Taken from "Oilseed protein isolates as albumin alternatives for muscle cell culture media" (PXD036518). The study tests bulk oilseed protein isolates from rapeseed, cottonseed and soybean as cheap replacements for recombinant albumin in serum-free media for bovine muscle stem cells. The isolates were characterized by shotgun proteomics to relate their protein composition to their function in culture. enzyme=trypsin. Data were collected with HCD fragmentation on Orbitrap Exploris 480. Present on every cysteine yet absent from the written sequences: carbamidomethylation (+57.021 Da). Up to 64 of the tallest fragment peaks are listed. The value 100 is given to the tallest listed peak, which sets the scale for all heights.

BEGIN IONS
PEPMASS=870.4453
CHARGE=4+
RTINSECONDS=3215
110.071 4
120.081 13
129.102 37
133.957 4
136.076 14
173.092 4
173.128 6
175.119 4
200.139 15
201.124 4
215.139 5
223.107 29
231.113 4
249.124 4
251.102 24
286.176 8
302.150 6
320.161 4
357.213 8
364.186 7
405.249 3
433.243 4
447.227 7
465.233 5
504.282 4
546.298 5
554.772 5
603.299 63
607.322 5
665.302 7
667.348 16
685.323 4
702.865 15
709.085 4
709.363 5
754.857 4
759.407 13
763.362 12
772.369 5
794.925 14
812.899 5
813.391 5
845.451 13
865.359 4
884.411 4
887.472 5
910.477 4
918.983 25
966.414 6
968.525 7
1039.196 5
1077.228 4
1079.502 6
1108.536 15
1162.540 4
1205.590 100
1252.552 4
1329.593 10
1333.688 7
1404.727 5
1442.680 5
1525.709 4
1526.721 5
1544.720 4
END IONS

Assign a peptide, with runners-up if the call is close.
SYITGYQASKDDITVFTALAKPPSSQYVNASR
ID confidence: confident

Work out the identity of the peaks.
120.081 (immonium F), 136.076 (immonium Y), 173.092 (internal TA), 173.128 (internal TV-CO), 175.119 (y1), 200.139 (internal AK), 201.124 (internal TV), 215.139 (internal IT), 223.107 (a2), 231.113 (internal FT-H2O), 249.124 (internal FT), 251.102 (b2), 286.176 (internal TAL), 302.150 (internal FTA-H2O), 320.161 (internal FTA), 357.213 (internal TALA), 364.186 (b3), 433.243 (internal FTAL), 447.227 (y4), 465.233 (b4), 546.298 (y5), 554.772 (y10(2+)), 603.299 (y11(2+)), 665.302 (b12(2+)), 667.348 (y12(2+)), 685.323 (b6), 702.865 (y13(2+)), 709.363 (y6), 759.407 (y14(2+)), 763.362 (b14-H2O(2+)), 772.369 (b14(2+)), 794.925 (y15(2+)), 812.899 (b15-H2O(2+)), 845.451 (y16(2+)), 884.411 (b8), 910.477 (y17-NH3(2+)), 918.983 (y17(2+)), 968.525 (y18(2+)), 1039.196 (y29(3+)), 1108.536 (y10), 1205.590 (y11), 1329.593 (b12), 1333.688 (y12), 1404.727 (y13), 1442.680 (b13), 1525.709 (b14-H2O), 1526.721 (b14-H2O 13C)

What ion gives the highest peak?
Assignment for m/z 1205.590: y11, i.e. the last 11 residues (PPSSQYVNASR), charge 1+.

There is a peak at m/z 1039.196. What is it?
m/z 1039.196 = y29(3+); the last 29 residues (TGYQASKDDITVFTALAKPPSSQYVNASR), charge 3+.

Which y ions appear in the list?
y1, y4, y5, y6, y10, y11, y12, y13, y14, y15, y16, y17, y18 and y29.